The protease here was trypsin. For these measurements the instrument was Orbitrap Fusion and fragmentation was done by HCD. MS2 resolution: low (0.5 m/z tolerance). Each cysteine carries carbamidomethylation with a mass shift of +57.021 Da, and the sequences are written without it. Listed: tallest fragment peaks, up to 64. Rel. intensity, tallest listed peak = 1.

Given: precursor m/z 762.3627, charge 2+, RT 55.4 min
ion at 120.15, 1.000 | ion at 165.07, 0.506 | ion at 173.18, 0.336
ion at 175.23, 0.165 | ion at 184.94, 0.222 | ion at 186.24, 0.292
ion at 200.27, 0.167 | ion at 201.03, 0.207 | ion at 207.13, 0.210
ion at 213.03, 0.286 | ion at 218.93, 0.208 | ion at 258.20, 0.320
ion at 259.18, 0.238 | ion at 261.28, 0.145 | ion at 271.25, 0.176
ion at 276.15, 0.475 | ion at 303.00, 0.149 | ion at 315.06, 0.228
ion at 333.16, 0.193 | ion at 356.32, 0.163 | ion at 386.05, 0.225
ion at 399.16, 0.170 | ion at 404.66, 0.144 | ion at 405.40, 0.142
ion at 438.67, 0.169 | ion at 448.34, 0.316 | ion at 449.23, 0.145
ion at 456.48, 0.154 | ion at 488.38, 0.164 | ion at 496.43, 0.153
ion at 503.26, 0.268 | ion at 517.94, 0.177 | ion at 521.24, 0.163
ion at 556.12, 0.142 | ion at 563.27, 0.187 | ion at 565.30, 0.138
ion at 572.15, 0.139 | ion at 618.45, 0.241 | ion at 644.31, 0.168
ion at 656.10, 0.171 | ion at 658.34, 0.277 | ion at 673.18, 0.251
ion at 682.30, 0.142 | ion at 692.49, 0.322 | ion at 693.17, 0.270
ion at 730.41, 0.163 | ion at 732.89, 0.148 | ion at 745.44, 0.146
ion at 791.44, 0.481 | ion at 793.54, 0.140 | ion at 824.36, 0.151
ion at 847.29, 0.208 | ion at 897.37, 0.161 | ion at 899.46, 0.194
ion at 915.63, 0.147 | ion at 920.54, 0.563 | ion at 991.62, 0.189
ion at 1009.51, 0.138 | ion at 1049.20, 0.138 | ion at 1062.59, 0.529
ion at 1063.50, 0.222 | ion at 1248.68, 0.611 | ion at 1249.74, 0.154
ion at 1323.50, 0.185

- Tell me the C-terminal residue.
  R, that is, arginine.

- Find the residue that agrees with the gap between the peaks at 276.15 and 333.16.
  It works out to 57.01, which fits glycine (G) (residue mass 57.02).

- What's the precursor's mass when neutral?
  The calculation (m/z − 1.00728) × 2 returns 1522.711 Da.

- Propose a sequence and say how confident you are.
  FQGEAAEVMLGSER
Estimated confidence: high, 99%
Next best: nothing close

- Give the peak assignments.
  y12 = 1248.68 | y8 = 920.54 | y10 = 1062.59 | y7 = 791.44 | b2 = 276.15 | y6 = 692.49 | b2-H2O = 258.20 | y4 = 448.34 | y10 iso1 = 1063.50 | b3 = 333.16 | y9 = 991.62 | y1 = 175.23 | y12 iso1 = 1249.74 | y9^2 = 496.43